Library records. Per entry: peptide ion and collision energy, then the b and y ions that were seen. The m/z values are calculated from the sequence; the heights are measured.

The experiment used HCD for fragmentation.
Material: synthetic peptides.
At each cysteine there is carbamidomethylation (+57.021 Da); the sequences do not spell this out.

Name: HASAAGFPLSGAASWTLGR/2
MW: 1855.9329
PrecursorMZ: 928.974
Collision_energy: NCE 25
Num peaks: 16
209.1033 38 b2
296.1353 8 b3
367.1725 12 b4
438.2096 21 b5
495.2310 8 b6
642.2994 62 b7
852.4363 4 b9
918.4792 12 y9
939.4683 8 b10
1005.5112 12 y10
1215.6481 100 y12
1362.7164 12 y13
1419.7379 21 y14
1490.7750 12 y15
1561.8121 8 y16
1648.8442 29 y17

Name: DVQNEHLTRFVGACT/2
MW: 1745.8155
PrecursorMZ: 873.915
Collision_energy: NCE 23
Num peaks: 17
280.0962 33 y2
408.1548 33 y4
507.2232 11 y5
620.8071 11 b10++
670.3413 56 b11++
698.8521 22 b12++
723.3057 11 b6
734.3706 56 b13++
766.8674 22 y13++
810.3927 11 y7
814.3859 100 b14++
816.4016 22 y14++
836.3897 22 b7
911.4404 22 y8
1024.5244 11 y9
1161.5834 11 y10
1339.6753 22 b11

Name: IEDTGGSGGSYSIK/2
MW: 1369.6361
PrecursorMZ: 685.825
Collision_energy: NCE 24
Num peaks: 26
147.1128 11 y1
243.1339 99 b2
260.1969 5 y2
347.2289 11 y3
358.1609 40 b3
456.7247 1 y10++
459.2086 25 b4
507.2485 4 y11++
510.2922 5 y4
516.2300 10 b5
564.7620 10 y12++
573.2515 5 b6
597.3243 4 y5
629.2833 12 y13++
654.3457 9 y6
660.2835 7 b7
711.3672 31 y7
717.3050 2 b8
798.3992 19 y8
855.4207 35 y9
912.4421 67 y10
1013.4898 36 y11
1024.4218 1 b11
1128.5167 100 y12
1224.5378 1 b13
1257.5593 14 y13

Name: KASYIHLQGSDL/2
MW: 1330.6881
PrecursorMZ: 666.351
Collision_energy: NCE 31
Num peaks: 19
132.1019 14 y1
200.1394 14 b2
247.1288 45 y2
350.6925 17 b6++
471.2638 29 b8++
499.7745 26 b9++
519.2409 34 y5
563.3188 23 b5
600.8040 100 b11++
632.3250 14 y6
700.3777 45 b6
769.3839 57 y7
813.4617 52 b7
882.4680 18 y8
941.5203 28 b8
1085.5739 11 b10
1132.5634 35 y10
1200.6007 17 b11
1203.6005 38 y11